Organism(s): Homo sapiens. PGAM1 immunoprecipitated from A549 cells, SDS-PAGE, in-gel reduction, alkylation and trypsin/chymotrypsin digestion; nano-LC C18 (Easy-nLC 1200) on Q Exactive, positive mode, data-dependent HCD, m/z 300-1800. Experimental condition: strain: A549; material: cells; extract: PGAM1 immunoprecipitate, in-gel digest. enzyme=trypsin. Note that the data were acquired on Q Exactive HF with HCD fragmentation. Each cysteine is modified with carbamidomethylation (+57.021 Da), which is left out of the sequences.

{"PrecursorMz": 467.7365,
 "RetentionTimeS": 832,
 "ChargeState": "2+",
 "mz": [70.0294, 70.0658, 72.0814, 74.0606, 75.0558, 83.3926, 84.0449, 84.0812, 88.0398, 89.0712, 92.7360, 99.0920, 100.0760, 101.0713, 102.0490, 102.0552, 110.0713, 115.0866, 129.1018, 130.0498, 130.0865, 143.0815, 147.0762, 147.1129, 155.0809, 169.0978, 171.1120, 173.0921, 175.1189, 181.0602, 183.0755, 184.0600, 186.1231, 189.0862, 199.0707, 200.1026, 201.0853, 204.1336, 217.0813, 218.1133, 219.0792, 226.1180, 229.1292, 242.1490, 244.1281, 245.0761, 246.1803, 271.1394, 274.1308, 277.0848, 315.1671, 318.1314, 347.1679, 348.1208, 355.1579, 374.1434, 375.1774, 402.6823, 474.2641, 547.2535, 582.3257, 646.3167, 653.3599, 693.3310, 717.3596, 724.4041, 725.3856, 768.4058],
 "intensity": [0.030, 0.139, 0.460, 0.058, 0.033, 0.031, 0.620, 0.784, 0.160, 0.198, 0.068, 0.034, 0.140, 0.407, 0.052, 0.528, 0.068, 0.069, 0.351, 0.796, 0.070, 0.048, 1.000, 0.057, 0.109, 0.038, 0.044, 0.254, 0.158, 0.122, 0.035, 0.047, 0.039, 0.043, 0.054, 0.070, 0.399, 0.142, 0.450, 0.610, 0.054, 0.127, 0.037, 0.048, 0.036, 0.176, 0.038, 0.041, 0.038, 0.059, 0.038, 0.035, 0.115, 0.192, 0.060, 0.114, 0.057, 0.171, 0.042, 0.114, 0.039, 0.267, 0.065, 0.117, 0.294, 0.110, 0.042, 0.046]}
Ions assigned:
m/z 147.0762: y1 +Q
m/z 218.1133: y2 +A
m/z 547.2535: b5
m/z 274.1308: b5²⁺
m/z 646.3167: b6 +V
m/z 717.3596: b7 +A
m/z 130.0498: y1-NH3
m/z 200.1026: y2-H2O
m/z 201.0853: y2-NH3
m/z 271.1394: y3-H2O
m/z 582.3257: b6-CH4SO
m/z 653.3599: b7-CH4SO
m/z 242.1490: int. AVA
m/z 348.1208: int. AM[Oxidation]E
m/z 72.0814: V immonium
m/z 84.0449: E-H2O immonium
m/z 84.0812: K-NH3 immonium
m/z 101.0713: Q immonium
m/z 102.0552: E immonium
Call: KAM[Oxidation]EAVAAQ
ID confidence: 0.99
Explained intensity: 59%
Backbone bonds with an ion: 4 of 8
Observed mass: 933.458 Da
Peptide ends: one end was not made by the enzyme
Order not shown by the fragments: K1-A5